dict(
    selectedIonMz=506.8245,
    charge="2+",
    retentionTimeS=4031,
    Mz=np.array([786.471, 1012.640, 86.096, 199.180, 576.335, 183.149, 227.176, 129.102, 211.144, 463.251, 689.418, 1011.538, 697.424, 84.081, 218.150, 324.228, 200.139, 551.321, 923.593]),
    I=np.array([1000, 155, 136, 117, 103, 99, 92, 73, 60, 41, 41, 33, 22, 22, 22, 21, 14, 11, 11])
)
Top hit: LLPILSSAKA
Estimated confidence: 0.99
Lower-ranked matches: none close
PTMs: none | Elemental formula: C47H85N11O13 | Calculated mass: 1011.6328 Da | Precursor error: +1.6 ppm | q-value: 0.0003 | Species: Homo sapiens
Peak annotations:
| m/z | ion |
|---|---|
| 84.081 | imm. K-NH3 |
| 86.096 | imm. L/I |
| 183.149 | int(LP-CO) |
| 199.180 | a2+ |
| 200.139 | y2-H2O+ |
| 211.144 | int(LP) |
| 218.150 | y2+ |
| 227.176 | b2+ |
| 324.228 | b3+ |
| 463.251 | y5+ |
| 576.335 | y6+ |
| 689.418 | y7+ |
| 786.471 | y8+ |
| 923.593 | b9+ |
| 1012.640 | parent+ |

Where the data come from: Organism(s): Homo sapiens. Experimental condition: run type: fraction series; strain: SK-N-MC expressing HLA-A*02:01; material: cells; health: Ewing sarcoma; treatment: untreated; extract: HLA class I peptides (bb7.2 immunoprecipitation); fraction: 5. Measurement was carried out with no protease digestion. Tandem mass spectra were obtained on Orbitrap Fusion.